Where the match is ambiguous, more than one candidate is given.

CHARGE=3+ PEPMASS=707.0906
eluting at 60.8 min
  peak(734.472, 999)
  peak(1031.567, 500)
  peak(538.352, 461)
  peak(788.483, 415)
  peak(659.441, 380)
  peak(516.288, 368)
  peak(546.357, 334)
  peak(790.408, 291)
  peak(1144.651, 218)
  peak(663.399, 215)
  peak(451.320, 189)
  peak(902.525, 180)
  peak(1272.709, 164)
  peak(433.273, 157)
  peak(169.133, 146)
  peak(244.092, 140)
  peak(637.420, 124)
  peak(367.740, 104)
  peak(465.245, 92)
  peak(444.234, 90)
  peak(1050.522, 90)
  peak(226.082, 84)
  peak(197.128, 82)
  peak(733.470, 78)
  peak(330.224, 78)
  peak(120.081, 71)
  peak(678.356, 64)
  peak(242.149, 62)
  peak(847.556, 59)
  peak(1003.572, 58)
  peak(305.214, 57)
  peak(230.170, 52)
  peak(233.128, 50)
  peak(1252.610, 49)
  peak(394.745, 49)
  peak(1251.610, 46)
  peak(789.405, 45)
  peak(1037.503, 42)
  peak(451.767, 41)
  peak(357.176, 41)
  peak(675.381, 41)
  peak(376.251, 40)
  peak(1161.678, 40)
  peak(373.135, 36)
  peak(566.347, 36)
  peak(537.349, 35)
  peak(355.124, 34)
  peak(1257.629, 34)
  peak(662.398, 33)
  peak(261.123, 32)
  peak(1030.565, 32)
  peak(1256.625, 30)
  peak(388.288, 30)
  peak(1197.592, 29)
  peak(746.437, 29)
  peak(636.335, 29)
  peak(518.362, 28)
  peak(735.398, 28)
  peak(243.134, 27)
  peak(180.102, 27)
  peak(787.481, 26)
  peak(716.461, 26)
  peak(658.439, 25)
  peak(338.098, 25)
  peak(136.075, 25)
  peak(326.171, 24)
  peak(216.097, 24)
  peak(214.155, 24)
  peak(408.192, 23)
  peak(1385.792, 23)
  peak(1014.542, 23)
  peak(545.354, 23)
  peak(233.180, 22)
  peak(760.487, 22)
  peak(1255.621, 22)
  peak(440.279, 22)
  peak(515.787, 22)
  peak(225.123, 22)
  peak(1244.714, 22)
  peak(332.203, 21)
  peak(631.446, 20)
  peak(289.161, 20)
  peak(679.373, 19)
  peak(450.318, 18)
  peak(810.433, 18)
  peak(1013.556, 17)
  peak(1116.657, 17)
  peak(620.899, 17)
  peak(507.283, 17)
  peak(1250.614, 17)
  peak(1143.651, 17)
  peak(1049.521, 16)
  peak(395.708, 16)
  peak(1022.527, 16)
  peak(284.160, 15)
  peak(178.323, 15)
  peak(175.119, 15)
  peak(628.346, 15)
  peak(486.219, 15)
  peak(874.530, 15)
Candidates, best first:
1. (tmtpro)-QILENELQIPVSK(tmtpro) | high
PTMs: a TMTpro tag on the N-terminus and a TMTpro tag on K13
Molecular formula: C83[13C]14H165N19[15N]4O28
Monoisotopic mass: 2118.2546 Da
Precursor error: -2.2 ppm
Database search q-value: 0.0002
From protein: FAS-associated factor 1 (FAF1, Q9UNN5)
Residues: 127-139
Protein's organism: Homo sapiens
Measured neutral mass: 2118.250 Da
Residues whose order the peaks leave open: none
Fragment ions: 169.133 [int. PV-CO], 197.128 [int. PV], 214.155 [int. LQ-CO], 216.097 [int. EN-CO], 225.123 [int. LE-H2O], 226.082 [int. EN-H2O], 242.149 [int. LQ], 243.134 [int. LE], 244.092 [int. EN], 284.160 [int. PVS], 305.214 [whole tag], 355.124 [int. ENE-H2O], 357.176 [int. LEN], 367.740 [y4++], 373.135 [int. ENE], 433.273 [b1], 451.320 [y1], 486.219 [int. LENE], 518.362 [a2], 538.352 [y2], 546.357 [b2], 631.446 [a3], 637.420 [y3], 659.441 [b3], 716.461 [y4-H2O], 734.472 [y4], 760.487 [a4], 788.483 [b4], 847.556 [y5], 874.530 [a5], 902.525 [b5], 1003.572 [a6], 1013.556 [b6-H2O], 1014.542 [b6-NH3], 1031.567 [b6], 1116.657 [a7], 1144.651 [b7], 1244.714 [a8], 1272.709 [b8], 1385.792 [b9]

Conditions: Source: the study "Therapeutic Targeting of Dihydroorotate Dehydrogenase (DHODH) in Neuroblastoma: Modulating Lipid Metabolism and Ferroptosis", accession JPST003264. The sample originates from Homo sapiens. Conditions of this sample: strain: SK-N-BE(2)C; material: cells; medium: DMEM with 10% fetal bovine serum; mixed conditions: Regorafenib vs DMSO vehicle, DHODH shRNA knockdown vs LacZ control; fraction: fraction 7. Protease used: trypsin. The spectra come from Orbitrap Fusion Lumos, and fragmentation was by HCD.